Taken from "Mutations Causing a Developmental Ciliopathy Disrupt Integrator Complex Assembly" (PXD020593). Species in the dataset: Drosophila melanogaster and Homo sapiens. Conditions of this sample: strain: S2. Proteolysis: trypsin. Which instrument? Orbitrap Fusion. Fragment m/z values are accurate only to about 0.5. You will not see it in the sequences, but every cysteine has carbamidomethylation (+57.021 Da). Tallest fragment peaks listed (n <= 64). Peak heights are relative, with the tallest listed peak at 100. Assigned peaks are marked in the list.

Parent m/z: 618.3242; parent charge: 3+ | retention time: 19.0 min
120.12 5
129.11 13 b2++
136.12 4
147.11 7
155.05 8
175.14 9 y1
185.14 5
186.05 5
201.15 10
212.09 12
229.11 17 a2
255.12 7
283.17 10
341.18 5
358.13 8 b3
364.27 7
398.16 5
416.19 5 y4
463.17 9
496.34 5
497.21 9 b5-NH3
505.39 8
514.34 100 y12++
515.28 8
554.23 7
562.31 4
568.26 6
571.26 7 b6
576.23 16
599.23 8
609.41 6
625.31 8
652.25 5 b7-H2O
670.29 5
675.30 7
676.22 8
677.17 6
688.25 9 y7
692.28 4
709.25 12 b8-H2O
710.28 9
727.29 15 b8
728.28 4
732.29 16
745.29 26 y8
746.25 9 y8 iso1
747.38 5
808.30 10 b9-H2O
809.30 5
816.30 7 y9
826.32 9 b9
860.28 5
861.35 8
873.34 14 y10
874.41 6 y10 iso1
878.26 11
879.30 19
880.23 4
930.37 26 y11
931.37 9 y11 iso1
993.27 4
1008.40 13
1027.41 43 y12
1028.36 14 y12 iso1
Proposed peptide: QQTGVGVGVPGGAGGNTAGLR
Est. probability: 99%
Competing matches: none found
Mods: none
Calculated mass: 1851.9551 Da
Precursor mass error: -2.3 ppm
Cleavages seen: 12 of 20
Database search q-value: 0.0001